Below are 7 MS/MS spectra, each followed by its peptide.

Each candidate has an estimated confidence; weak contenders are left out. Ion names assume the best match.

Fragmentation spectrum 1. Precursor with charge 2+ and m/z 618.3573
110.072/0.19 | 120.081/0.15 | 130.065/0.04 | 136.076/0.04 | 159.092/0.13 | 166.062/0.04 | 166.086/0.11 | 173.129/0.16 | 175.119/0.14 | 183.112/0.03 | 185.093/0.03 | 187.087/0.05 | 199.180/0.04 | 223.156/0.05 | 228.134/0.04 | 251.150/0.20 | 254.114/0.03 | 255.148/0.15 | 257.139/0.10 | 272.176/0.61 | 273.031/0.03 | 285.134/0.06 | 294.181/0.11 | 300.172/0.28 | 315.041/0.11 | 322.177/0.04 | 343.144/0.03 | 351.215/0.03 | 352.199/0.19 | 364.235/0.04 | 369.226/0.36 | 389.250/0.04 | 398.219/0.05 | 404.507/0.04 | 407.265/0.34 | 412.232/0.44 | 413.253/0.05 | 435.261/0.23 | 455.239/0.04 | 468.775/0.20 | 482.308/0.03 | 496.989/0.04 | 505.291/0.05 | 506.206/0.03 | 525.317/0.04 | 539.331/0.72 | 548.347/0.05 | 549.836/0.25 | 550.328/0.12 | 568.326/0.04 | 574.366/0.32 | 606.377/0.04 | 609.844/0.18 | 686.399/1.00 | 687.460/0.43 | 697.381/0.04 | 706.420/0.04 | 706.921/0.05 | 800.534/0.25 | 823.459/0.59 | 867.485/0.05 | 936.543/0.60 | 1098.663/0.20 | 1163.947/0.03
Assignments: 110.072 -> imm H; 120.081 -> imm F; 159.092 -> imm W; 175.119 -> y1; 223.156 -> int(LH-CO); 251.150 -> int(LH); 255.148 -> y2-NH3; 257.139 -> int(HF-CO); 272.176 -> y2; 285.134 -> int(HF); 300.172 -> b2; 351.215 -> y3-H2O; 352.199 -> y3-NH3; 364.235 -> int(ILH); 369.226 -> y3; 398.219 -> int(LHF); 412.232 -> y7(2+); 413.253 -> b3; 455.239 -> int(LHFG); 468.775 -> y8(2+); 482.308 -> y4; 525.317 -> y9(2+); 539.331 -> y5; 609.844 -> prec-NH3(2+); 686.399 -> y6; 697.381 -> b5; 823.459 -> y7; 867.485 -> b7; 936.543 -> y8
Proposed sequence: WILHFGLPPR
Confidence: very high, 99%

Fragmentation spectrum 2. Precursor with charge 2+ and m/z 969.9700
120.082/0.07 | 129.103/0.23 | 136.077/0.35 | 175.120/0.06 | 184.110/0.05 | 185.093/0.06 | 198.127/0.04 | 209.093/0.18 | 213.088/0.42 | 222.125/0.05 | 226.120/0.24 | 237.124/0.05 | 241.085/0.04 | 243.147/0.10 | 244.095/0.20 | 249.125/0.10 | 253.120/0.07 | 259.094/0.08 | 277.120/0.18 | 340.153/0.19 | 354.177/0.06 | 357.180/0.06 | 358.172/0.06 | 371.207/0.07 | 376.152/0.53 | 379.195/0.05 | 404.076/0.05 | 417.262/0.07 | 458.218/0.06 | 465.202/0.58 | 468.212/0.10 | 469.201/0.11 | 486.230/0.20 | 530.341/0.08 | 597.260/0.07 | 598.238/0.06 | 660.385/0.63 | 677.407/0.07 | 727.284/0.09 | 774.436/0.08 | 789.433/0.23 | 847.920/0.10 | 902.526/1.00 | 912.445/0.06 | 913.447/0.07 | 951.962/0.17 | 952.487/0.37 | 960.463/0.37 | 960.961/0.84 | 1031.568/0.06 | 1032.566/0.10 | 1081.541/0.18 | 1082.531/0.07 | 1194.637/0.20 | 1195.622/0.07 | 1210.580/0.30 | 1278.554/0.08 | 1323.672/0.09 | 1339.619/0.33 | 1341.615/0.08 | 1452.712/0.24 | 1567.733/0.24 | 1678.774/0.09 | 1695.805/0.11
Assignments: 120.082 -> imm F; 136.077 -> imm Y; 175.120 -> y1; 357.180 -> int(QDL); 417.262 -> y3-H2O; 660.385 -> y5; 789.433 -> y6; 952.487 -> y7; 960.961 -> prec-H2O(2+); 1081.541 -> y8; 1210.580 -> y9; 1339.619 -> y10; 1452.712 -> y11; 1567.733 -> y12; 1678.774 -> y13-NH3; 1695.805 -> y13
Proposed sequence: SRQDLEEEYEPQFLR
Confidence: very high, 99%

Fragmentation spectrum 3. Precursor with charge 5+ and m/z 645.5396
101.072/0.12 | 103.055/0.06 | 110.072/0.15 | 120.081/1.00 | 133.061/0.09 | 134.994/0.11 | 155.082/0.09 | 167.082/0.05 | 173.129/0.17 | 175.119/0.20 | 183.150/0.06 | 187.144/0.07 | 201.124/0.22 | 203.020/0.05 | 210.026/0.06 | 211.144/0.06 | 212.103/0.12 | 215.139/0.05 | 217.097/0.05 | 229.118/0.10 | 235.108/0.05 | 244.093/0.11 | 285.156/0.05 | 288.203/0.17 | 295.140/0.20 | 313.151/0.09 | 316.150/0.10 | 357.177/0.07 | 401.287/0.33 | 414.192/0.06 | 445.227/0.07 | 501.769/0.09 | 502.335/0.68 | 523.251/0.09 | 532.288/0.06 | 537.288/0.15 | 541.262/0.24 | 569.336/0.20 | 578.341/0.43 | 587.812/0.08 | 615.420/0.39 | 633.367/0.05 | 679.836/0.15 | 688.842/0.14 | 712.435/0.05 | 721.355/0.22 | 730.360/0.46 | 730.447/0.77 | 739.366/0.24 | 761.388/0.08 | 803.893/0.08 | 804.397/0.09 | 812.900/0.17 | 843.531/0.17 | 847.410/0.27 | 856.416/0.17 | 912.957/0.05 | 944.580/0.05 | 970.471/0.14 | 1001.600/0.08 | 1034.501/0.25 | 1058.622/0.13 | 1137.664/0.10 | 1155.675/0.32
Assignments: 101.072 -> imm Q; 110.072 -> imm H; 120.081 -> imm F; 155.082 -> int(PG); 173.129 -> int(SL-CO); 175.119 -> y1; 183.150 -> int(PL-CO); 187.144 -> int(TL-CO); 201.124 -> int(SL); 211.144 -> int(PL); 212.103 -> int(PGG); 215.139 -> int(TL); 217.097 -> int(FS-H2O); 229.118 -> int(LD); 235.108 -> int(FS); 244.093 -> int(DQ); 288.203 -> y2; 313.151 -> int(PGGT); 316.150 -> int(SLD); 357.177 -> int(LDQ); 401.287 -> y3; 414.192 -> b3; 445.227 -> b7(2+); 501.769 -> b8(2+); 502.335 -> y4; 537.288 -> b9(2+); 541.262 -> int(PGGTLD); 569.336 -> y11-H2O(2+); 578.341 -> y11(2+); 587.812 -> b10(2+); 615.420 -> y5; 633.367 -> y12-H2O(2+); 679.836 -> b12-H2O(2+); 688.842 -> b12(2+); 712.435 -> y6-H2O; 730.360 -> b13-H2O(2+); 730.447 -> y6; 739.366 -> b13(2+); 761.388 -> b6; 803.893 -> b14-H2O(2+); 804.397 -> b14-H2O(2+)+i; 812.900 -> b14(2+); 843.531 -> y7; 847.410 -> b15-H2O(2+); 856.416 -> b15(2+); 912.957 -> b16(2+); 944.580 -> y8; 970.471 -> b17(2+); 1001.600 -> y9; 1034.501 -> b18(2+); 1058.622 -> y10; 1137.664 -> y11-H2O; 1155.675 -> y11
Proposed sequence: PC[Carbamidomethyl]RPLHQLATDSTFSLDQPGGTLDLTLIR selected as M+1
Confidence: high, 90%

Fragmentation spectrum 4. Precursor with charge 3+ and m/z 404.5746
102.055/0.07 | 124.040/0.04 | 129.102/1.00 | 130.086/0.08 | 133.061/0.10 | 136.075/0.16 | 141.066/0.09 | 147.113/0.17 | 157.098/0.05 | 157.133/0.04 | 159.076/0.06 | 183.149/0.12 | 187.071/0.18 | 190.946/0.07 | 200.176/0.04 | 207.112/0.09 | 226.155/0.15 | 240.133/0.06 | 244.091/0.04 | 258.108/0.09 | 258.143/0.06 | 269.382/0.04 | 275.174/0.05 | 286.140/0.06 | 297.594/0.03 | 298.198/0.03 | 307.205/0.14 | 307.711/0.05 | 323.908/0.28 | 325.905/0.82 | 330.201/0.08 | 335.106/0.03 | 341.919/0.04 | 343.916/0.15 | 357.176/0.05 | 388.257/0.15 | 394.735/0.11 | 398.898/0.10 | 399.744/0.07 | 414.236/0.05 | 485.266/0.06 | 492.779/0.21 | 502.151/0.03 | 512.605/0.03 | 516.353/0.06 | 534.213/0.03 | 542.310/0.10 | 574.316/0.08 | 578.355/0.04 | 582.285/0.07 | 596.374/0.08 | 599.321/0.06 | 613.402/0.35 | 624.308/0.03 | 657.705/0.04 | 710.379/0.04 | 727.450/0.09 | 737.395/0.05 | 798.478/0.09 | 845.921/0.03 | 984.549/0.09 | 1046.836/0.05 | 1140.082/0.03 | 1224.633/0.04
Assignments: 102.055 -> imm E; 129.102 -> y1-H2O; 130.086 -> y1-NH3; 147.113 -> y1; 200.176 -> a2; 258.108 -> int(GEA); 258.143 -> y2-NH3; 275.174 -> y2; 286.140 -> int(VGE); 307.205 -> y5(2+); 357.176 -> int(VGEA); 388.257 -> y3; 398.898 -> prec-NH3(3+); 399.744 -> y7(2+); 414.236 -> b4; 485.266 -> b5; 492.779 -> y9(2+); 516.353 -> y4; 542.310 -> y10(2+); 582.285 -> b6-NH3; 596.374 -> y5-NH3; 599.321 -> b6; 613.402 -> y5; 727.450 -> y6; 798.478 -> y7; 984.549 -> y9
Proposed sequence: KVGEANPKLQK
Confidence: very high, 99%

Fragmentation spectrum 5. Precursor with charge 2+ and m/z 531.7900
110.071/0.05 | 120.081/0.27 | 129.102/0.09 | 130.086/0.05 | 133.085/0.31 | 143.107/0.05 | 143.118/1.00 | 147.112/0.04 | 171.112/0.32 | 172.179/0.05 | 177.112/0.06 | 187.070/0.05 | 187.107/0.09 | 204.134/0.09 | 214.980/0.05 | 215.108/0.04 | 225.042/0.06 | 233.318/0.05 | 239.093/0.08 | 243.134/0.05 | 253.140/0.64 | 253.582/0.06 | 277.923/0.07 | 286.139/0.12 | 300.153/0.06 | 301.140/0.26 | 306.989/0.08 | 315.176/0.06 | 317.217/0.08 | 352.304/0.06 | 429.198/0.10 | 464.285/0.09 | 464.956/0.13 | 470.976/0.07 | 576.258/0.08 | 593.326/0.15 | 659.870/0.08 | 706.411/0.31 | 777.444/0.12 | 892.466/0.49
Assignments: 120.081 -> imm F; 129.102 -> y1-H2O; 130.086 -> y1-NH3; 143.118 -> a2; 147.112 -> y1; 171.112 -> b2; 187.070 -> int(DA); 187.107 -> y2-NH3; 204.134 -> y2; 243.134 -> int(LE); 286.139 -> b3; 300.153 -> int(LDA); 317.217 -> y3; 429.198 -> int(DALE); 464.285 -> y4; 593.326 -> y5; 706.411 -> y6; 777.444 -> y7; 892.466 -> y8
Proposed sequence: GLDALEFIGK
Confidence: high, 90%

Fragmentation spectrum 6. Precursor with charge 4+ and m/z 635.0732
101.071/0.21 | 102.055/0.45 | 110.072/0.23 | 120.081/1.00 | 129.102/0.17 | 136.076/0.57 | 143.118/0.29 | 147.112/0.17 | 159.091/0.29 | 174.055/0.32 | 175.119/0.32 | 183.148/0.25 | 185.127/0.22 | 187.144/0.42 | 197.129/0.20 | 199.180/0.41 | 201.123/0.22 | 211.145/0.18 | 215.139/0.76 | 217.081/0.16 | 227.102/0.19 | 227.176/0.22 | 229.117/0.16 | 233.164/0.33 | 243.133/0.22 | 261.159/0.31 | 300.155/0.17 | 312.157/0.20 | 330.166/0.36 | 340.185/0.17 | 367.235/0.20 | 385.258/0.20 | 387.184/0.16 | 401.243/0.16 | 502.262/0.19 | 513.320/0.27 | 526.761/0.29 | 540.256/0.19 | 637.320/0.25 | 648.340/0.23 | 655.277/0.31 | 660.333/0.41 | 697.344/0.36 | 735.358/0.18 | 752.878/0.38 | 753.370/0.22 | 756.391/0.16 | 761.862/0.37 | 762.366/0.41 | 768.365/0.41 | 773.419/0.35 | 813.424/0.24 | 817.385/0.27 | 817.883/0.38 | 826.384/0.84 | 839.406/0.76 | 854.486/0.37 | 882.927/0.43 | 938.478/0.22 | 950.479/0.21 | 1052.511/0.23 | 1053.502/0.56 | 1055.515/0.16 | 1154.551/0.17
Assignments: 101.071 -> imm Q; 102.055 -> imm E; 110.072 -> imm H; 120.081 -> imm F; 175.119 -> y1; 233.164 -> a2; 261.159 -> b2; 385.258 -> y3; 513.320 -> y4; 660.333 -> b6; 697.344 -> y12(2+); 756.391 -> b7-NH3; 761.862 -> y13(2+); 762.366 -> y13(2+)+i; 773.419 -> b7; 813.424 -> y7; 817.385 -> y14-H2O(2+); 817.883 -> y14-H2O(2+)+i; 826.384 -> y14(2+); 882.927 -> y15(2+); 950.479 -> y8; 1052.511 -> y18-NH3(2+)
Proposed sequence: IFVGENILEESENLHNADQPLR
Confidence: very high, 99%

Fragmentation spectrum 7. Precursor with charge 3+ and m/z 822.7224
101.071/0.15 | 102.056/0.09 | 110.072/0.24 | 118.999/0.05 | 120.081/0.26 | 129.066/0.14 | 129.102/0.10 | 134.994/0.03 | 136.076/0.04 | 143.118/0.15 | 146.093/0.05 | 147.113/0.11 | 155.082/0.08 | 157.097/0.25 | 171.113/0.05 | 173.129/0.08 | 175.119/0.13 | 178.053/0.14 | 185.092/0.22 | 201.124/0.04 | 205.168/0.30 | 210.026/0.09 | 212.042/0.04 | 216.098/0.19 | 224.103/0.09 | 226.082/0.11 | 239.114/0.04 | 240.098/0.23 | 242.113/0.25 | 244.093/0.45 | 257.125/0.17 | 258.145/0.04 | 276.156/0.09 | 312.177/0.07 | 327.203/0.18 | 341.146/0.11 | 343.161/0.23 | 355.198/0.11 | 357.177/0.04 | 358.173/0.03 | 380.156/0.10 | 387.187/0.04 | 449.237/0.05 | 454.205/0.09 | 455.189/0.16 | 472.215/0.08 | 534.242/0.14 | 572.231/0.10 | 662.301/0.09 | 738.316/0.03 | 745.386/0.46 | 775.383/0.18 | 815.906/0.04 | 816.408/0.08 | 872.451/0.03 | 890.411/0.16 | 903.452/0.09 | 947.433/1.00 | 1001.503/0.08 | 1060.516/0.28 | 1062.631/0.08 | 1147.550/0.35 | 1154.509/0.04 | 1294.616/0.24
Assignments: 101.071 -> imm Q; 102.056 -> imm E; 120.081 -> imm F; 129.102 -> y1-H2O; 147.113 -> y1; 258.145 -> y2-H2O; 276.156 -> y2; 343.161 -> int(NEV); 357.177 -> int(DLQ); 358.173 -> int(NDK); 387.187 -> y3-H2O; 534.242 -> y4; 662.301 -> y5; 775.383 -> y6; 890.411 -> y7; 947.433 -> y8; 1060.516 -> y9; 1147.550 -> y10; 1294.616 -> y11
Proposed sequence: [Acetyl]-MGNKNEVNDKFSIGDLQEEEK
Confidence: high, 95%

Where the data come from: Species: Homo sapiens. Fragmentation technique: HCD.